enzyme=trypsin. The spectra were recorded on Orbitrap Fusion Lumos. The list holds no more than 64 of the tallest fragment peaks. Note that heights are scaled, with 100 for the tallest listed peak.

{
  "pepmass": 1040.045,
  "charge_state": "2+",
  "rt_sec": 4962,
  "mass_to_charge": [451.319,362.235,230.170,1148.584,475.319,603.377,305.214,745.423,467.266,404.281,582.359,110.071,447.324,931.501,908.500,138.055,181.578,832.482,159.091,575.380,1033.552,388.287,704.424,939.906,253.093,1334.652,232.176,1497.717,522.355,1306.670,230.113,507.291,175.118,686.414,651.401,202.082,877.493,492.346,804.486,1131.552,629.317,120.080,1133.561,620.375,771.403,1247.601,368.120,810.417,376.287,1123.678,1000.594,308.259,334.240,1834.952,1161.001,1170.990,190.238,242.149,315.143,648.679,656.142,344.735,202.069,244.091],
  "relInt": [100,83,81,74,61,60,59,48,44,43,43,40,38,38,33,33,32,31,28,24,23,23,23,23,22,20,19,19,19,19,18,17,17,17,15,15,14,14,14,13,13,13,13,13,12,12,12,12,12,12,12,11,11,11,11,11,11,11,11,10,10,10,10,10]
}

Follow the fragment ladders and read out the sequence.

The neutral mass of the precursor (m/z 1040.045, 2+) is 2078.075 Da.

The y-ion series, read from the C-terminus, with a start of 19.018 (water plus a proton):
y1 451.319: +432.301 = K(+304.21)
y2 582.359: +131.040 = M
y3 745.423: +163.064 = Y
y4 931.501: +186.078 = W
y6 1133.561: +202.060 = a gap that fits A + M, or D + S (order open)
y7 1247.601: +114.040 = N
Last y ion to whole peptide (MH+): 831.48 = a stretch of undetermined residues

Reading the b ions from the N-terminus, with a proton (1.007) as the start:
b1 362.235: +361.228 = G with the terminal +304.21
b2 475.319: +113.084 = L/I
b3 603.377: +128.058 = Q
b4 704.424: +101.047 = T
b5 832.482: +128.058 = Q
b7 1033.552: +201.070 = a gap that fits N + S (order open)
b8 1148.584: +115.032 = D
b9 1334.652: +186.068 = W
b10 1497.717: +163.065 = Y
Last b -> MH+ - H2O (whole peptide): 563.36 = a gap that fits K(+304.21) + M (order open)

b 1033.552 plus y 1133.561 differs from the neutral mass plus two protons by 87.02 = S

The sequence assigned to this spectrum is (tmtpro)-GLQTQNSDWYMK(tmtpro), and its computed mass is 2078.075 Da. These steps cannot tell L from I.

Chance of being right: 0.99
Marked peaks:
- 451.319: y1
- 582.359: y2
- 745.423: y3
- 931.501: y4
- 1133.561: y6
- 1247.601: y7
- 362.235: b1
- 475.319: b2
- 603.377: b3
- 704.424: b4
- 832.482: b5
- 1033.552: b7
- 1148.584: b8
- 1334.652: b9
- 1497.717: b10
- 686.414: b4-H2O
- 1131.552: b8-NH3
- 334.240: a1
- 447.324: a2
- 575.380: a3
- 804.486: a5
- 1306.670: a9
- 202.082: internal NS
- 230.113: internal QT
- 242.149: internal LQ
- 159.091: imm. W
- 305.214: cleaved tag